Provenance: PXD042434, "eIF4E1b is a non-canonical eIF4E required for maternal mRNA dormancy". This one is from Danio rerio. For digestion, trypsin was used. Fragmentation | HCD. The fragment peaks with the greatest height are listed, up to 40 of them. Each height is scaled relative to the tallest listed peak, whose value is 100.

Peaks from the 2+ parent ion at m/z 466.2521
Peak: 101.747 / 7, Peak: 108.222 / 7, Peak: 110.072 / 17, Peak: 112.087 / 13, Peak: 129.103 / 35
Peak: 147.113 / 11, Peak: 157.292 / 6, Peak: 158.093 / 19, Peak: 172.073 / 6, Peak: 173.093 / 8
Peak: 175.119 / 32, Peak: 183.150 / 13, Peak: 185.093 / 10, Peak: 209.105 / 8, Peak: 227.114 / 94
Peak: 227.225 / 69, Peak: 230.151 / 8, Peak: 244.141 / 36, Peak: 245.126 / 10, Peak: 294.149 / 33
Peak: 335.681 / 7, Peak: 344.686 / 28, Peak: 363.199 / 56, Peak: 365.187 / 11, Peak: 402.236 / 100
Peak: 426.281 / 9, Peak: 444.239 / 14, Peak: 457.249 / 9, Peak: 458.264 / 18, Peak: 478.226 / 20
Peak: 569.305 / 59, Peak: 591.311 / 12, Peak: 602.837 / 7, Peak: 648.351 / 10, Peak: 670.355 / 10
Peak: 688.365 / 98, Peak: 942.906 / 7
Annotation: 175.119: y1, 363.199: y3, 478.226: y4, 591.311: y5, 688.365: y6, 344.686: y6(2+), 244.141: b2, 569.305: b5, 670.355: b6, 335.681: b6(2+), 158.093: y1-NH3, 245.126: y2-NH3, 227.114: b2-NH3, 457.249: precursor-H2O(2+), 112.087: immonium R-NH3
Candidates, best first:
* SRPIDTSR (prob. 99%)
Share of listed intensity explained: 55%
Bond coverage: 6 of 7
Protein match: Eukaryotic translation initiation factor 4 gamma 1a isoform X1 (eif4g1a, A0A8M3B020)
Protein positions: 1087-1094
Stretches of unproven order: S1-R2